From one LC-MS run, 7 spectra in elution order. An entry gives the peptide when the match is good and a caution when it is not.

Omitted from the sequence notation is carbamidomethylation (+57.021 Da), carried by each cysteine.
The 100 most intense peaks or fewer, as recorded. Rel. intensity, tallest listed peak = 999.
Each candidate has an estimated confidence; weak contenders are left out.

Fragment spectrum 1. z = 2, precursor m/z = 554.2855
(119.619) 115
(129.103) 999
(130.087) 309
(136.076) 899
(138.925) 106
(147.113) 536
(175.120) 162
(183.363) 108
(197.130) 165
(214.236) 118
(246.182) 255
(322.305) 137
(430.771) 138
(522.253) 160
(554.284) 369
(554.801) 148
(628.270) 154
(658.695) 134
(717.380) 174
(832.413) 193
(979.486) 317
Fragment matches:
y1	147.113
y2	246.182
y6	717.380
y7	832.413
y1-18	129.103
y1-17	130.087
Call: KFDDQEVVK (90%)

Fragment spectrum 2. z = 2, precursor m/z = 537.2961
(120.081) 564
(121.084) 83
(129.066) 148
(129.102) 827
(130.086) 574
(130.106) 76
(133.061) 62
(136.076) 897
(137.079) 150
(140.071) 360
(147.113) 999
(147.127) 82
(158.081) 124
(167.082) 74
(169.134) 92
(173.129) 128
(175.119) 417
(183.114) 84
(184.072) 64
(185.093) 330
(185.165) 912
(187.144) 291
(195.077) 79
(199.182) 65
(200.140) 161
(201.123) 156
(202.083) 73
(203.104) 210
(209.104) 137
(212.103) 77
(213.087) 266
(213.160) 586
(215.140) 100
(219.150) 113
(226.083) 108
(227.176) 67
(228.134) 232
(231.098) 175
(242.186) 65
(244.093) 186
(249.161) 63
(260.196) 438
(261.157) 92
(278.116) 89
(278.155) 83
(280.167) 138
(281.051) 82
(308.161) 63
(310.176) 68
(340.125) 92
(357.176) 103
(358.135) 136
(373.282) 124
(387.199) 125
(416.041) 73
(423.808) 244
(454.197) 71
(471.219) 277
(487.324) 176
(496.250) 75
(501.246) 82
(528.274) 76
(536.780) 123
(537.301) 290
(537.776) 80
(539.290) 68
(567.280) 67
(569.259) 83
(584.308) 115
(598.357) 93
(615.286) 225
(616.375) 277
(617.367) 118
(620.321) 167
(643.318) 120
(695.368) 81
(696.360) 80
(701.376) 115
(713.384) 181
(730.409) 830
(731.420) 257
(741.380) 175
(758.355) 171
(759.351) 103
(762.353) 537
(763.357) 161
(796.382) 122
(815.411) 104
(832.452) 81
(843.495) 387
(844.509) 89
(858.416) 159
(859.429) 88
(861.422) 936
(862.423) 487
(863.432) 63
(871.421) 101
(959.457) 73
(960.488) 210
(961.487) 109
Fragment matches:
y1	147.113
y2	260.196
y3	373.282
y4	487.324
y6	730.409
y7	843.495
b2	231.098
y1-18	129.102
y1-17	130.086
y2-18	242.186
y5-18	598.357
y6-17	713.384
b2-18	213.087
b5-18	569.259
b7-18	796.382
a2	203.104
internal NEN-18	340.125
internal LNE	357.176
internal NEN	358.135
internal LNEN	471.219
y1-18 13C	130.106
Call: ETLNENLIK (99%)

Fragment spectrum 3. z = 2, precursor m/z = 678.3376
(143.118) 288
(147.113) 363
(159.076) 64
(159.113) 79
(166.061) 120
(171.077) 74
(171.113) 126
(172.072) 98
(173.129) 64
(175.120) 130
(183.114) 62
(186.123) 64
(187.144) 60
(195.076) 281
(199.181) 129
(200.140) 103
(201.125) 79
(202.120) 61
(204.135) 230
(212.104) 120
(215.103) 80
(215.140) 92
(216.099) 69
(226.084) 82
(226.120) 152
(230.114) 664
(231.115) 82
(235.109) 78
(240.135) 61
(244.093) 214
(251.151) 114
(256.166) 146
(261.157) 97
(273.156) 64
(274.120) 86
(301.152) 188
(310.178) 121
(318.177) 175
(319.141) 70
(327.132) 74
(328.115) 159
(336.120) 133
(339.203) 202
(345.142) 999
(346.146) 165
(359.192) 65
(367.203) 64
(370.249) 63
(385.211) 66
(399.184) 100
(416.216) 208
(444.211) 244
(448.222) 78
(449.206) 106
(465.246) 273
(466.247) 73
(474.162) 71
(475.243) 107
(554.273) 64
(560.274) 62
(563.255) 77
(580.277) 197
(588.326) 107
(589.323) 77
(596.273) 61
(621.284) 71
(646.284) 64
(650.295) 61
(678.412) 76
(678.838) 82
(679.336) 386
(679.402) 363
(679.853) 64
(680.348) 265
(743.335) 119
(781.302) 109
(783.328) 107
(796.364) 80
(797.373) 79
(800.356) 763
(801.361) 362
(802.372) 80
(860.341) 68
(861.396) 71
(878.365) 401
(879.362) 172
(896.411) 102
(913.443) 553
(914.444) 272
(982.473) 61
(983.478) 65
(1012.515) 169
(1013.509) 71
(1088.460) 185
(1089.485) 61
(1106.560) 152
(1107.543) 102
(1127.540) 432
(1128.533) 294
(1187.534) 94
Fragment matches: no assignments
Call: not identified

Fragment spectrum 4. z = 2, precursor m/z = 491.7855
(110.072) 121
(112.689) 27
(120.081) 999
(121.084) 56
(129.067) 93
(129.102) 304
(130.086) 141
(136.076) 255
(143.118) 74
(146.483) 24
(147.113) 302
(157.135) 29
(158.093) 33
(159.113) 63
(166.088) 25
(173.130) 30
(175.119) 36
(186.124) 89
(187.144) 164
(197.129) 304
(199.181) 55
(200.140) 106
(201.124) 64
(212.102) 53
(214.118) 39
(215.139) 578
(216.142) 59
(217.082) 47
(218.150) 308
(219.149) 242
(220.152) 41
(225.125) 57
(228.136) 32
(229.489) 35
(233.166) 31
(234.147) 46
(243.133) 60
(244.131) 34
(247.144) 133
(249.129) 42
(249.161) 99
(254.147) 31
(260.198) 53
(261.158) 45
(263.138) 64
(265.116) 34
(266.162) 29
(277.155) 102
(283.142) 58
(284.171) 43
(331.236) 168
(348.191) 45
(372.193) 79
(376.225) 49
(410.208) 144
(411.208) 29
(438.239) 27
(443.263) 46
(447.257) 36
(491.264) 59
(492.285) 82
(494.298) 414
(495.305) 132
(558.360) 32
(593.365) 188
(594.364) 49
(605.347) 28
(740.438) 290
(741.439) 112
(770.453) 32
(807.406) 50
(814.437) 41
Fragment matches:
y1	147.113
y2	218.150
y3	331.236
y4	494.298
y5	593.365
y6	740.438
b2	243.133
y1-18	129.102
y1-17	130.086
y2-18	200.140
y2-17	201.124
b2-18	225.125
b3-18	372.193
a2	215.139
internal FV-28	219.149
internal IF-28	233.166
internal FV	247.144
internal YL-28	249.161
internal IF	261.158
internal VY	263.138
internal YL	277.155
internal YLA	348.191
internal VYL	376.225
internal FVY	410.208
internal VYLA	447.257
Imm-F	120.081
Imm-Y	136.076
Imm-F 13C	121.084
a2 13C	216.142
internal FV-28 13C	220.152
internal FVY 13C	411.208
y4 13C	495.305
y5 13C	594.364
y6 13C	741.439
Call: EIFVYLAK (98%)

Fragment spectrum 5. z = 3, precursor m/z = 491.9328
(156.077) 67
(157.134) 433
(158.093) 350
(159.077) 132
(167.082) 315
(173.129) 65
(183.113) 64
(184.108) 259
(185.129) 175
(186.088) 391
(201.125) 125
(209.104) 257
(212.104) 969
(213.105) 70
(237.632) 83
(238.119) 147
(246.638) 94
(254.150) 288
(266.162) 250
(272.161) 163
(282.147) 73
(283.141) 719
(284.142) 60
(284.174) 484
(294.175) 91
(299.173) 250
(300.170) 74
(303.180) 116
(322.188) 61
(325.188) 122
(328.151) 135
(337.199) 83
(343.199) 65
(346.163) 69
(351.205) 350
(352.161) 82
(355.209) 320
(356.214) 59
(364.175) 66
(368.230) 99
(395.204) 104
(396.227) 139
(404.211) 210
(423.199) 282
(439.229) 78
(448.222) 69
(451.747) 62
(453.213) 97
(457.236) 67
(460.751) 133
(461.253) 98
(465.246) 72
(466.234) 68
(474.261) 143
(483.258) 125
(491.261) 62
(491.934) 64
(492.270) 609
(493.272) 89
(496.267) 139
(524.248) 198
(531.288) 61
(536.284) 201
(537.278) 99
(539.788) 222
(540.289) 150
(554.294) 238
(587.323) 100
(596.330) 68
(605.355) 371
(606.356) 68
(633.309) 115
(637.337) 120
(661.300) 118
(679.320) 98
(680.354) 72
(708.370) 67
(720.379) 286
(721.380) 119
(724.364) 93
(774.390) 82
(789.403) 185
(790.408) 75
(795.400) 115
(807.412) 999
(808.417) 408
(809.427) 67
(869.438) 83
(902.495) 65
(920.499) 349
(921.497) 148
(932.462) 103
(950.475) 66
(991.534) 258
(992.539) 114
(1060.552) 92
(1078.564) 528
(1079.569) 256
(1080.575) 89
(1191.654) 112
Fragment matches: no assignments
Call: no reliable match

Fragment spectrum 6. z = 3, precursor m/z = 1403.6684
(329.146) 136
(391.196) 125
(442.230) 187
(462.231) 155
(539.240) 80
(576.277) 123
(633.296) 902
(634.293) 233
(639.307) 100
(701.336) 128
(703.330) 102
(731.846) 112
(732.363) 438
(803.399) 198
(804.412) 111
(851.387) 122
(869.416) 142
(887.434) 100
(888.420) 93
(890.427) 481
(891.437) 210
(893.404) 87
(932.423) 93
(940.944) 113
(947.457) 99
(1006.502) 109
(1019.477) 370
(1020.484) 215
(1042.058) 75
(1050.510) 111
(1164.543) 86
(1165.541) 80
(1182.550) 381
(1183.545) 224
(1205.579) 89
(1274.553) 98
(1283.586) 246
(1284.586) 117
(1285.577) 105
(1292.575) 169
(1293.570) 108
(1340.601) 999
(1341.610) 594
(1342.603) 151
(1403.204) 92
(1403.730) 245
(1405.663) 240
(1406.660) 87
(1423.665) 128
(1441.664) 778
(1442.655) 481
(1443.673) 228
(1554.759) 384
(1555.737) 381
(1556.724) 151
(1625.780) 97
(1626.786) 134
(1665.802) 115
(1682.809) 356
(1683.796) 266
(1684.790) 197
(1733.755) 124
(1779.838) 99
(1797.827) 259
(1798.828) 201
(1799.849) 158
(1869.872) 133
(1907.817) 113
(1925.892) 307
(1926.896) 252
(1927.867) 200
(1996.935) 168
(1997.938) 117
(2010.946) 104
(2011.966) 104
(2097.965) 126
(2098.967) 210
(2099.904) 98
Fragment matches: no assignments
Call: no peptide assigned

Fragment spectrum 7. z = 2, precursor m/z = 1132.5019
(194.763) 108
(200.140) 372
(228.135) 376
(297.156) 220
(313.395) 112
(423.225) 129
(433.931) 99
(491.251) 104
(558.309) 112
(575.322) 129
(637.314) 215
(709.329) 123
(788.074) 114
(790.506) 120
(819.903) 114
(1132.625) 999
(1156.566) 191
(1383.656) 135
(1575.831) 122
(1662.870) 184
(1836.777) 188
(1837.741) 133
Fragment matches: no assignments
Call: no reliable match

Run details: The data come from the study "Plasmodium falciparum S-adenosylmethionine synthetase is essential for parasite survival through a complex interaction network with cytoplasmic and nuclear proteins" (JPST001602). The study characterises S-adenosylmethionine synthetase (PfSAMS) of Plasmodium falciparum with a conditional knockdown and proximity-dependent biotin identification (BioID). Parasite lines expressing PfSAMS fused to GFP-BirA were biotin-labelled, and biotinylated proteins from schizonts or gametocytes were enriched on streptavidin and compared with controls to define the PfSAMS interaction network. Sample conditions: organism: Plasmodium falciparum; strain: NF54; extract: streptavidin pull-down of biotinylated proteins; method: nanoLC-MS/MS Orbitrap Exploris 480 DDA positive mode. Proteolytic enzyme: trypsin. Fragmentation mode: HCD.